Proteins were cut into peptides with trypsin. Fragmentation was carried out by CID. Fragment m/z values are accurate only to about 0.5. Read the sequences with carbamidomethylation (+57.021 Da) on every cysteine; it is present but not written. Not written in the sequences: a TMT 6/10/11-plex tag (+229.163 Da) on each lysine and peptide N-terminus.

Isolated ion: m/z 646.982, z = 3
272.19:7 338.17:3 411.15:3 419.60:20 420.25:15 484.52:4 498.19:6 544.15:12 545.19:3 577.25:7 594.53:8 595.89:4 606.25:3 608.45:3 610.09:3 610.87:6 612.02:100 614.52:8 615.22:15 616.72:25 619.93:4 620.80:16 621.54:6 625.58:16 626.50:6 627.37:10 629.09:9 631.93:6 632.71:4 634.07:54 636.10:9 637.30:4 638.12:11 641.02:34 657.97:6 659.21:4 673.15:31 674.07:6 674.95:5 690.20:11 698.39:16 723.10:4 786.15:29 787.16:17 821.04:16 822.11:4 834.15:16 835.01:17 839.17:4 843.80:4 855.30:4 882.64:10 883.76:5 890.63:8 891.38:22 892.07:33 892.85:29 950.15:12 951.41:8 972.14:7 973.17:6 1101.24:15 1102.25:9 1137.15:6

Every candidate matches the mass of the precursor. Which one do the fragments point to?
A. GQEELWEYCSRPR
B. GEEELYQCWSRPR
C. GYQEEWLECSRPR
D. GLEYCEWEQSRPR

Option A, GQEELWEYCSRPR.

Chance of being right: 0.99
Fragment ions: 272.19 -> y2 | 338.17 -> y5²⁺ | 419.60 -> y6²⁺ | 577.25 -> y8²⁺ | 634.07 -> y9²⁺ | 698.39 -> y10²⁺ | 544.15 -> b3 | 673.15 -> b4 | 786.15 -> b5 | 972.14 -> b6 | 1101.24 -> b7 | 834.15 -> b11²⁺ | 882.64 -> b12²⁺ | 498.19 -> y4-NH3 | 641.02 -> parent-H2O³⁺ | 545.19 -> b3 isotope | 674.07 -> b4 isotope | 787.16 -> b5 isotope | 1102.25 -> b7 isotope